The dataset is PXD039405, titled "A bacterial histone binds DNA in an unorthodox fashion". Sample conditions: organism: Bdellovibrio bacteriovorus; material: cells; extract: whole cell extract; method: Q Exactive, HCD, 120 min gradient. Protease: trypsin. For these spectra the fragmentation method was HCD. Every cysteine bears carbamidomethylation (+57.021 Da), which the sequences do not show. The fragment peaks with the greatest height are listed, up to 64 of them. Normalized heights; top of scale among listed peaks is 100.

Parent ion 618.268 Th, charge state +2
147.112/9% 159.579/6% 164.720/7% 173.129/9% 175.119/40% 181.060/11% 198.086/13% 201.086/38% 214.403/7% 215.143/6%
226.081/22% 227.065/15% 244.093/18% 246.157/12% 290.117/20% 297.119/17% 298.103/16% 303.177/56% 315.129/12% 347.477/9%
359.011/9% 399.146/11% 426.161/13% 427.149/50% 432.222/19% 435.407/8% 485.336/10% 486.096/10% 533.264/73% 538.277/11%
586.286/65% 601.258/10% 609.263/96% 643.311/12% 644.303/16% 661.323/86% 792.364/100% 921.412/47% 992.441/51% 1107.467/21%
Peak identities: y1 +R = 175.119; y2 +Q = 303.177; y3 +E = 432.222; y4 +T = 533.264; y5 +Q = 661.323; y6 +M = 792.364; y7 +E = 921.412; y8 +A = 992.441; y9 +D = 1107.467; b2 +QD = 244.093; b3 +A = 315.129; y5-H2O = 643.311; y5-NH3 = 644.303; b2-H2O = 226.081; b2-NH3 = 227.065; b3-H2O = 297.119; b3-NH3 = 298.103; b4-H2O = 426.161; b4-NH3 = 427.149; precursor-H2O²⁺ = 609.263; internal AE = 201.086
Candidate peptides:
* QDAEMQTEQR | 99%
Calculated mass: 1234.5248 Da | Share of listed intensity explained: 77% | Backbone bonds with an ion: 9 of 9 | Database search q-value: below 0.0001 | Taxon: Bdellovibrio bacteriovorus | Order not fixed by the main ion series: none